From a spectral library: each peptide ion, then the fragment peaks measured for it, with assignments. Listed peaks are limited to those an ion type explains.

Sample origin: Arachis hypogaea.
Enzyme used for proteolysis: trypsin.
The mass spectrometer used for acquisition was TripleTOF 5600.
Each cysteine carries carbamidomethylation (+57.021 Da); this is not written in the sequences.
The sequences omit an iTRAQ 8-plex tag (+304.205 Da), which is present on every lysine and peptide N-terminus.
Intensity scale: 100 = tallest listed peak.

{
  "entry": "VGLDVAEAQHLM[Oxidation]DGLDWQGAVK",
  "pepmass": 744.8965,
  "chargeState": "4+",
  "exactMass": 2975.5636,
  "productMz": [110.072, 159.092, 404.273, 451.315, 461.289, 550.383, 621.418, 678.431, 689.409, 788.467, 789.485, 859.509, 950.474, 1324.700, 1437.775, 1869.945, 1984.977],
  "ab": [30, 62, 29, 100, 11, 23, 14, 50, 45, 10, 10, 13, 9, 16, 8, 10, 44],
  "label": ["imm(H)", "imm(W)", "b(1)+", "y(1)+", "b(2)+", "y(2)+", "y(3)+", "y(4)+", "b(4)+", "b(5)+", "y(5)-NH3+", "b(6)+", "y(14)-H2O++", "b(10)+", "b(11)+", "b(15)+", "b(16)+"]
}
Match probability: 0.99

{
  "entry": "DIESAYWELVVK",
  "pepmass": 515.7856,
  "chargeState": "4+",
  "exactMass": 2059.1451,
  "productMz": [136.076, 159.091, 316.127, 322.155, 350.145, 420.232, 451.315, 479.191, 505.330, 533.316, 550.374, 634.373, 649.451, 662.358, 721.400, 731.379, 749.395, 762.527, 792.434, 802.430, 820.430, 965.495, 983.489, 1169.571],
  "ab": [42, 100, 27, 13, 12, 79, 65, 9, 10, 26, 29, 7, 12, 25, 7, 23, 8, 5, 9, 16, 20, 6, 23, 8],
  "label": ["imm(Y)", "imm(W)", "int. WE", "int. YW-CO", "int. YW", "b(1)+", "y(1)+", "int. YWE", "a(2)+", "b(2)+", "y(2)+", "a(3)+", "y(3)+", "b(3)+", "a(4)+", "b(4)-H2O+", "b(4)+", "y(4)+", "a(5)+", "b(5)-H2O+", "b(5)+", "b(6)-H2O+", "b(6)+", "b(7)+"]
}
Match probability: 0.99